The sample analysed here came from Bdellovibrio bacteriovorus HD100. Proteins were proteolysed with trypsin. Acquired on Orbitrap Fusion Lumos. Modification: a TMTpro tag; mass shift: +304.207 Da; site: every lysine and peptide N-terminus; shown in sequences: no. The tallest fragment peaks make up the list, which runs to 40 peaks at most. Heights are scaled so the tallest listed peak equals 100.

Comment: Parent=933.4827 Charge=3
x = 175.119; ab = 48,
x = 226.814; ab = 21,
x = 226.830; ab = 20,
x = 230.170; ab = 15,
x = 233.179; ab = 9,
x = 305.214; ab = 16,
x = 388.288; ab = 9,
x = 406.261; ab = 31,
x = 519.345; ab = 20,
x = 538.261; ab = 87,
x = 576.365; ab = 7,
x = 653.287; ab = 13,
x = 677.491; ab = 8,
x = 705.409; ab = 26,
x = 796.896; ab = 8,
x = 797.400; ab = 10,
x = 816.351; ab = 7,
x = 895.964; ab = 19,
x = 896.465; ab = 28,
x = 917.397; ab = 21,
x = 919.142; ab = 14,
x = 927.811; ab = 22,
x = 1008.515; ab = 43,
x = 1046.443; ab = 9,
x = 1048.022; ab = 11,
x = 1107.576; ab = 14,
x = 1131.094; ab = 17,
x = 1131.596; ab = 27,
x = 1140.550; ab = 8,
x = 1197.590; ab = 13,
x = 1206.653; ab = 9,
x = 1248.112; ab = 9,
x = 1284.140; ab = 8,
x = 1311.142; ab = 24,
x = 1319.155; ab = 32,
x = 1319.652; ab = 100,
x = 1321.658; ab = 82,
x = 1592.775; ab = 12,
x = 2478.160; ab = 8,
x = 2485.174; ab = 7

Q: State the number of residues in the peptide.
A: Its length is 19 residues.

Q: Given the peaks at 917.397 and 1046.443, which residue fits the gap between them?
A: The peaks are 129.046 apart, matching glutamate (E) with residue mass 129.043.

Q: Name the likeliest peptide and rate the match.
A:
- TLGETSDVVNKETYDFTDR (high)

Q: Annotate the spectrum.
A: y4 = 538.261 | y1 = 175.119 | b7 = 1008.515 | b1 = 406.261 | y12^2+i = 896.465 | b15^2+i = 1131.596 | b4 = 705.409 | precursor-17^3 = 927.811 | y7 = 917.397 | b2 = 519.345 | y12^2 = 895.964 | b15^2 = 1131.094 | tag ion = 305.214 | b8 = 1107.576 | y5 = 653.287 | y10 = 1592.775 | y10^2+i = 797.400 | y8 = 1046.443 | b9 = 1206.653 | y10^2 = 796.896 | y17^2 = 1140.550 | y6 = 816.351 | b3 = 576.365

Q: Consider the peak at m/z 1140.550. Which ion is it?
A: The ion y17^2 accounts for m/z 1140.550: the last 17 residues (GETSDVVNKETYDFTDR), charge 2+.

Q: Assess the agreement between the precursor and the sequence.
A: Theory gives m/z 933.4828; the error is then -0.2 ppm.

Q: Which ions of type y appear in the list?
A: y1, y4, y5, y6, y7, y8, y10, y12 and y17.

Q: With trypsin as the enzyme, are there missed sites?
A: Missed after K11; count 1.